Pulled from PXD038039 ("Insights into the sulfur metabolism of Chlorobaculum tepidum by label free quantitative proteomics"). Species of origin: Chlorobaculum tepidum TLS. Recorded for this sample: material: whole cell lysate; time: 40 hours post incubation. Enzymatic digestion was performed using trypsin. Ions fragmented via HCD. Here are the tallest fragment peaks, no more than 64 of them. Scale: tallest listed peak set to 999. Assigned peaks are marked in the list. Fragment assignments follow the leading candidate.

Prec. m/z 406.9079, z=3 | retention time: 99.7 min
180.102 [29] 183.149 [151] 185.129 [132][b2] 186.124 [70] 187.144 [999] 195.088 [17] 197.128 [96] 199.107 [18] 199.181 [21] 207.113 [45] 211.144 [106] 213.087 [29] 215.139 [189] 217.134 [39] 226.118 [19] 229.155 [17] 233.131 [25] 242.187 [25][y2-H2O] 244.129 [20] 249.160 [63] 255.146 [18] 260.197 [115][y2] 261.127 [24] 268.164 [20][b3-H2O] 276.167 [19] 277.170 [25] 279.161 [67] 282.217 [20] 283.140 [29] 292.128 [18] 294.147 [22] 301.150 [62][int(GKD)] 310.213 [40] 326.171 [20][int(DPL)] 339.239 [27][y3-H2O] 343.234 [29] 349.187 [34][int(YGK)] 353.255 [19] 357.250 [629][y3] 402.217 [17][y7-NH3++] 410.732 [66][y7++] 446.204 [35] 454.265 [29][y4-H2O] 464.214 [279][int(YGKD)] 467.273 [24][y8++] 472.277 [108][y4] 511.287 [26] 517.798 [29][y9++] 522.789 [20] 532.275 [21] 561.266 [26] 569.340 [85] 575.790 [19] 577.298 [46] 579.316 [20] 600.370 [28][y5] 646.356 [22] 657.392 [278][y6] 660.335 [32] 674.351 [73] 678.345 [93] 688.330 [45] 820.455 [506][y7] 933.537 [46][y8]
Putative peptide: ALTLYGKDPLK
Reliability: confident, 99%
Alternatives: none
Modified residues: none
Molecular formula: C57H95N13O16
Intensity explained: 47%
Bond coverage: 8 of 10
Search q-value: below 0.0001
Protein: Heat shock protein, Hsp20 family (CT1970, Q8KB28)
Observed mass: 1217.702 Da
Stretches of unproven order: A1-L2, L10-K11